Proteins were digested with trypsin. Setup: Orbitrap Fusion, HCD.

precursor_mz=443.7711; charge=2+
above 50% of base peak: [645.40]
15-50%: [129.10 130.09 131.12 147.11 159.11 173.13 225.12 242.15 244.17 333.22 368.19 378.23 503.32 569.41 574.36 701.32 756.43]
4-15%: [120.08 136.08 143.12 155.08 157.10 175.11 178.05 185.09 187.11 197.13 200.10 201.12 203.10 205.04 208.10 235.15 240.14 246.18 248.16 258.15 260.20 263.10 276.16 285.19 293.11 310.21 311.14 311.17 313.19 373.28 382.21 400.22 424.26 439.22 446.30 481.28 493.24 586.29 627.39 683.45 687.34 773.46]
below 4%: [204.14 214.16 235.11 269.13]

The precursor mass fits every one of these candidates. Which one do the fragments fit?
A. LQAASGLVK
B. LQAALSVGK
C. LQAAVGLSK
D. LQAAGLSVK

D fits best. The b and y ion matches total 8 for A, 8 for B, 7 for C and 10 for D.

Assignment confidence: high
Ions assigned: 147.11 -> y1, 246.18 -> y2, 333.22 -> y3, 446.30 -> y4, 503.32 -> y5, 574.36 -> y6, 645.40 -> y7, 773.46 -> y8, 242.15 -> b2, 313.19 -> b3, 129.10 -> y1-18, 130.09 -> y1-17, 627.39 -> y7-18, 756.43 -> y8-17, 378.23 -> y8-18^2, 225.12 -> b2-17, 214.16 -> a2, 285.19 -> a3, 159.11 -> int(SV-28), 173.13 -> int(LS-28), 187.11 -> int(SV), 200.10 -> int(QA), 201.12 -> int(LS), 240.14 -> int(GLS-18), 258.15 -> int(GLS)